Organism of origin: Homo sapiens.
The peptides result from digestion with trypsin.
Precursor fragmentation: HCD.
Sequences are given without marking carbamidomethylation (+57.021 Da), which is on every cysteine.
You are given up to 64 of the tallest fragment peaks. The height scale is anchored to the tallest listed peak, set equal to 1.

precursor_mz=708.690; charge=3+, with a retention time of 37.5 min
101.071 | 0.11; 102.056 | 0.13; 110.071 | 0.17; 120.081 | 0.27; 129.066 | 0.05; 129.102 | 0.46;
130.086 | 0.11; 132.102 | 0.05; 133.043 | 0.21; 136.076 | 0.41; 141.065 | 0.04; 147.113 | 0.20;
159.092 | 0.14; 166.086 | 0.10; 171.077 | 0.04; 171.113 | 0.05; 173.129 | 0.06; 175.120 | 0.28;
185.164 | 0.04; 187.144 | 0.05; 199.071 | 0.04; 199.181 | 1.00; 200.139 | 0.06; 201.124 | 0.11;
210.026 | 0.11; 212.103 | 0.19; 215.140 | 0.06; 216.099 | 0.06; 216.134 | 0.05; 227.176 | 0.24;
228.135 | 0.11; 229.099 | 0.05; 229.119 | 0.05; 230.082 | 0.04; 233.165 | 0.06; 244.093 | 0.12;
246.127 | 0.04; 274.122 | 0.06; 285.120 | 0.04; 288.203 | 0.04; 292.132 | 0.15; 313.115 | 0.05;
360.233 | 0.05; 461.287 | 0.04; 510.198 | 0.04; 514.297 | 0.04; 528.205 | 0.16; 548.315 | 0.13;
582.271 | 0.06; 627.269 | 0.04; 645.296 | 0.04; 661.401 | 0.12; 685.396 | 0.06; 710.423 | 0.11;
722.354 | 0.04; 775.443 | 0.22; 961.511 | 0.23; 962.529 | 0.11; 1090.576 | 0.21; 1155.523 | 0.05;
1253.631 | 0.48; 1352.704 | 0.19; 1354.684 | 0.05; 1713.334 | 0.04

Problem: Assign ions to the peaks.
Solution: 101.071 = int. GA-CO; 102.056 = Imm-E; 129.066 = int. GA; 136.076 = Imm-Y; 159.092 = Imm-W; 171.113 = int. AV; 173.129 = int. IS-CO; 175.120 = y1; 199.181 = a2; 200.139 = int. NL-CO; 201.124 = int. IS; 216.099 = int. GGT; 227.176 = b2; 228.135 = int. NL; 244.093 = int. DGA; 360.233 = y3; 461.287 = y4; 548.315 = y5; 661.401 = y6; 775.443 = y7; 961.511 = y8; 1090.576 = y9; 1253.631 = y10; 1352.704 = y11

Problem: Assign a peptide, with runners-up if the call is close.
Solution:
  LISGGTDGAVYEWNLSTGKR - 90%

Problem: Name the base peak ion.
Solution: Identity of m/z 199.181: a2 - the first 2 residues (LI), charge 1+, minus CO.

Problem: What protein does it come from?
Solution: Cilia- and flagella-associated protein 57 (CFAP57, Q96MR6), residues 527 to 546.

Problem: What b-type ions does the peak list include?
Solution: b2.

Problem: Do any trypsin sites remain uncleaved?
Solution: Cleavage was missed after K19, for a total of 1.